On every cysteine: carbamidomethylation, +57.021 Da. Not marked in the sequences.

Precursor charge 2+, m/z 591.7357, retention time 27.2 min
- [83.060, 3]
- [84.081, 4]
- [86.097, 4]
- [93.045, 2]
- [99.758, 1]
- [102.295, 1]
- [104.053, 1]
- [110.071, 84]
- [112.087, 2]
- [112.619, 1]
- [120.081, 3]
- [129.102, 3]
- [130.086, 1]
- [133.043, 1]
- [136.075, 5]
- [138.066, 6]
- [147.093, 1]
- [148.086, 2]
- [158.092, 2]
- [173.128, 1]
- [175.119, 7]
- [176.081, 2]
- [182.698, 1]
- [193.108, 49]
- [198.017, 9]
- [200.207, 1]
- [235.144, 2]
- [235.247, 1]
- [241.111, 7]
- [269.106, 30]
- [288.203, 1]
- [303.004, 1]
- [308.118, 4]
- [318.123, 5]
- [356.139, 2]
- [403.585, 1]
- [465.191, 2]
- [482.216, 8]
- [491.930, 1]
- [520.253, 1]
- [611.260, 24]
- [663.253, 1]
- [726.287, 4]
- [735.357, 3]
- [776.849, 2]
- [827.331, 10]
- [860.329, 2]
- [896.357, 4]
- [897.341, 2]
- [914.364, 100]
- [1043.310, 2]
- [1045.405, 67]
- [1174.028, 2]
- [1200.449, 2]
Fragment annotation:
  104.053 immonium M
  110.071 immonium H
  112.087 immonium R-NH3
  120.081 immonium F
  133.043 immonium C(cam)
  158.092 y_1-NH3
  175.119 y_1
  241.111 a_2
  269.106 b_2
  318.123 y_2-NH3
  356.139 b_3
  465.191 y_3-NH3
  482.216 y_3
  611.260 y_4
  726.287 y_5
  827.331 y_6
  896.357 y_7-H2O
  897.341 y_7-NH3
  914.364 y_7
  1045.405 y_8
Possible identities:
- HMSTDEFCR | 99%
Formula: C47H71N15O17S2 | Calculated mass: 1181.4594 Da | Error: -2.1 ppm | Explained intensity: 75% | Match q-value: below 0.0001

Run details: Sample organism: Schistosoma mansoni. Experimental condition: material: esophageal fragment of adult worm; time: adult, 45 days after mouse infection. Enzyme: trypsin. The measurements were made on Q Exactive HF.